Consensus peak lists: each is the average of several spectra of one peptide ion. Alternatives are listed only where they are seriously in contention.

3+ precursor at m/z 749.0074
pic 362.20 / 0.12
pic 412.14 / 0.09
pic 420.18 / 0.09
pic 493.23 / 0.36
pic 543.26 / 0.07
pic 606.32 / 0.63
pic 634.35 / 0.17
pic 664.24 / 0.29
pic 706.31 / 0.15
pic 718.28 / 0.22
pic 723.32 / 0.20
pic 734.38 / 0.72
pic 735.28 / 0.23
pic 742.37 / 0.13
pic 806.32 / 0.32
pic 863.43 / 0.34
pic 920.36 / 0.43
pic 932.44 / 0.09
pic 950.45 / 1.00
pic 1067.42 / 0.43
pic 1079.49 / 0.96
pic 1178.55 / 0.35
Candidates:
1) GADAEGYAANFVESEQIMQSK: 0.99
PTMs: none
Matched peaks: 362.20 (y3), 420.18 (internal YAAN), 493.23 (y4), 606.32 (y5), 664.24 (b7), 706.31 (y19³⁺), 734.38 (y6), 735.28 (b8), 806.32 (b9), 863.43 (y7), 920.36 (b10), 932.44 (y8-H2O), 950.45 (y8), 1067.42 (b11), 1079.49 (y9), 1178.55 (y10)

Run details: The sample comes from Zea mays. Fragmentation mode: CID.